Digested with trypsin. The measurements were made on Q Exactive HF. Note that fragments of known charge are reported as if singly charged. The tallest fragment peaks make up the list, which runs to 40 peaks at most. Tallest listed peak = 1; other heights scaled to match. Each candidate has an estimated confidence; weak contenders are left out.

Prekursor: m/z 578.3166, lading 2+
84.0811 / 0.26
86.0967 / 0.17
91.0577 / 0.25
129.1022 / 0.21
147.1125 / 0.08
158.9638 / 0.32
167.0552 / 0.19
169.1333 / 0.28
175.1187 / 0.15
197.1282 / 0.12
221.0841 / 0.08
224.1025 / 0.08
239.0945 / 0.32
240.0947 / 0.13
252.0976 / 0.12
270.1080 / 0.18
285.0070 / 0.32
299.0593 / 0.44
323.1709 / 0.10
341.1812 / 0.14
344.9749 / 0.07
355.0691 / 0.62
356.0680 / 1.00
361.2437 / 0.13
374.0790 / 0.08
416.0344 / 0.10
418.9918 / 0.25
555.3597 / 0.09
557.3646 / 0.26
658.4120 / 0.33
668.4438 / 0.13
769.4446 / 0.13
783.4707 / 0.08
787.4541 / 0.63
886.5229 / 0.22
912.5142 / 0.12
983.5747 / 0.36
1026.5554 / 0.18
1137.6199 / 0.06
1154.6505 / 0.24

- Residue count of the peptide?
  It has 11 residues.

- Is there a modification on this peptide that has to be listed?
  No, nothing to report.

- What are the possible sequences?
  - DGPVETPVTIK (confidence 99%)

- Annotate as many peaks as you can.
  y1	147.1125
y3	361.2437
y5	557.3646
y6	658.4120
y7	787.4541
y8	886.5229
y9	983.5747
b3	270.1080
y1-H2O	129.1022
y7-H2O	769.4446
b3-H2O	252.0976
imm. K-NH3	84.0811
imm. L/I	86.0967

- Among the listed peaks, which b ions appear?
  b3.

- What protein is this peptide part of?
  Uncharacterized protein (NVIE_011380, A0A060HFH9), residues 146 to 156.

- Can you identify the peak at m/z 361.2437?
  You are looking at y3 at m/z 361.2437, which corresponds to the last 3 residues (TIK), charge 1+.

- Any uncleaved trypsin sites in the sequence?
  Zero.